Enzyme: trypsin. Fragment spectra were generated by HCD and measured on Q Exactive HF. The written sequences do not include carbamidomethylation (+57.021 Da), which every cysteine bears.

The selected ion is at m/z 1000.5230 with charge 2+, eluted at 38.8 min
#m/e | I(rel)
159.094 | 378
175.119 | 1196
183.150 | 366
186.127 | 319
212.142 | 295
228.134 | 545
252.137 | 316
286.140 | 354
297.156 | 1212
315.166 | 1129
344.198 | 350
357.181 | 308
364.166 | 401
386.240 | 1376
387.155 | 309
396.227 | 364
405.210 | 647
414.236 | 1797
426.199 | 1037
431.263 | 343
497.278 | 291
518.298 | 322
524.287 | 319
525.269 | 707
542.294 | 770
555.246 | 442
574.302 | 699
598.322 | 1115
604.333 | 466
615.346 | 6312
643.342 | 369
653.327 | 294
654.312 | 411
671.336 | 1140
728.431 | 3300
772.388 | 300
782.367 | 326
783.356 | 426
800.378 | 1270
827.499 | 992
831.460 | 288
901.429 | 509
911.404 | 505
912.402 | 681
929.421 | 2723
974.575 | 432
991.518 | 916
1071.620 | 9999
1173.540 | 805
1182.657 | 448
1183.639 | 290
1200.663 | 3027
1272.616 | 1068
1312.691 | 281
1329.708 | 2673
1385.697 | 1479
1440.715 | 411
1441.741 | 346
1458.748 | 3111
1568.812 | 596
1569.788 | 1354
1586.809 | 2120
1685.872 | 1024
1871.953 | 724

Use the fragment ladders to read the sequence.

Precursor record: m/z 1000.5230 | charge 2+ | neutral mass 1999.031 Da.

y ladder from the C-terminus, baseline water + proton = 19.018:
y1 175.119: +156.101 = R
y3 405.210: +230.091 = a gap consistent with E + T, or M + V
y4 518.298: +113.088 = L/I
y5 615.346: +97.048 = P
y6 728.431: +113.085 = L/I
y7 827.499: +99.068 = V
y8 974.575: +147.076 = F
y9 1071.620: +97.045 = P
y10 1200.663: +129.043 = E
y11 1329.708: +129.045 = E
y12 1458.748: +129.040 = E
y13 1586.809: +128.061 = Q
y14 1685.872: +99.063 = V
y? 1871.953: +186.081 = a gap consistent with W, or A + D, or E + G, or S + V
Delta mass, final y ion to intact peptide (MH+): 128.09 = K

We read the b series from the N-terminus, starting from a proton (1.007):
b2 186.127: +185.120 = a gap consistent with G + K
b3 315.166: +129.039 = E
b4 414.236: +99.070 = V
b5 542.294: +128.058 = Q
b6 671.336: +129.042 = E
b7 800.378: +129.042 = E
b8 929.421: +129.043 = E
b10 1173.540: +244.119 = a gap consistent with F + P, or L/I + M
b11 1272.616: +99.076 = V
b12 1385.697: +113.081 = L/I

Across the two ladders, b 186.127 to the complement of y 1871.953: 57.03 = G

So far the sequence reads KGEVQEEEPFVLPL[gap 230.091]R, with masses in place of the unread parts. Leu and Ile weigh the same, so both are written L.

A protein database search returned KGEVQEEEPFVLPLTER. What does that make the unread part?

230.091 Da is TE, whose residues add up to 230.090.
Its calculated mass is 1999.026 Da, and the precursor gives 1999.031.

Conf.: very high, 99%
Fragment matches: 175.12 = y1; 405.21 = y3; 518.30 = y4; 615.35 = y5; 728.43 = y6; 827.50 = y7; 974.58 = y8; 1071.62 = y9; 1200.66 = y10; 1329.71 = y11; 1458.75 = y12; 1586.81 = y13; 1685.87 = y14; 1871.95 = y16; 186.13 = b2; 315.17 = b3; 414.24 = b4; 542.29 = b5; 671.34 = b6; 800.38 = b7; 929.42 = b8; 1173.54 = b10; 1272.62 = b11; 1385.70 = b12; 598.32 = y5-NH3; 1182.66 = y10-H2O; 1183.64 = y10-NH3; 1312.69 = y11-NH3; 1569.79 = y13-NH3; 297.16 = b3-H2O; 396.23 = b4-H2O; 524.29 = b5-H2O; 525.27 = b5-NH3; 653.33 = b6-H2O; 654.31 = b6-NH3; 782.37 = b7-H2O; 783.36 = b7-NH3; 911.40 = b8-H2O; 912.40 = b8-NH3; 386.24 = a4; 643.34 = a6; 772.39 = a7; 901.43 = a8; 991.52 = prec-H2O++; 228.13 = int(VQ); 286.14 = int(GEV); 344.20 = int(PFV)